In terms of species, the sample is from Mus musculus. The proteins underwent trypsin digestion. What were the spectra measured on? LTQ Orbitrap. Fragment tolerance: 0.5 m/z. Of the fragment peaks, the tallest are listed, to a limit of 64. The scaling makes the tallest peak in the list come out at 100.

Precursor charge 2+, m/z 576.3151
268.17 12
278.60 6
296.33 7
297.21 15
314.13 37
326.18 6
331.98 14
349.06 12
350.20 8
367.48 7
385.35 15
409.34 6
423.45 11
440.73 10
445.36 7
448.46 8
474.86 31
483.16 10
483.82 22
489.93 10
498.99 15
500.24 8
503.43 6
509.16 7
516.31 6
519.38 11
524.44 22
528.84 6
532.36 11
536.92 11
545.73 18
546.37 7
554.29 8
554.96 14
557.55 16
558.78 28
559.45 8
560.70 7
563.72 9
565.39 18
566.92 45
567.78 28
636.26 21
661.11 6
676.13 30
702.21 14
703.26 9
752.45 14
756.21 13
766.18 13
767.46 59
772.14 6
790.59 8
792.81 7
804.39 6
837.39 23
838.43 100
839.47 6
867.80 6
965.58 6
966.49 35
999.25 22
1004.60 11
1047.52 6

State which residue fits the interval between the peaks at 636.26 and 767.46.
That is a gap of 131.20, so it matches methionine (M) (residue mass 131.04).

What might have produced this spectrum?
- NAQAMADALLK(+6.02) (almost certain, 99%)

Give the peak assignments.
838.43: y(8) | 767.46: y(7) | 566.92: precursor-H2O²⁺ | 314.13: b(3) | 966.49: y(9) | 474.86: y(9)-H2O²⁺ | 483.82: y(9)²⁺ | 636.26: y(6) | 565.39: y(5) | 385.35: b(4) | 297.21: b(3)-NH3 | 702.21: b(7) | 756.21: b(8)-NH3 | 519.38: y(10)²⁺ | 516.31: b(5) | 839.47: y(8)+i

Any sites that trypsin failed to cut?
No missed sites.

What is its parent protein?
Serine hydroxymethyltransferase, mitochondrial (Shmt2, Q9CZN7), residues 357 to 367.

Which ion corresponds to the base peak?
m/z 838.43 is due to y(8), that is, the last 8 residues (AMADALLK), charge 1+.

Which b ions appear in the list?
b3, b4, b5 and b7.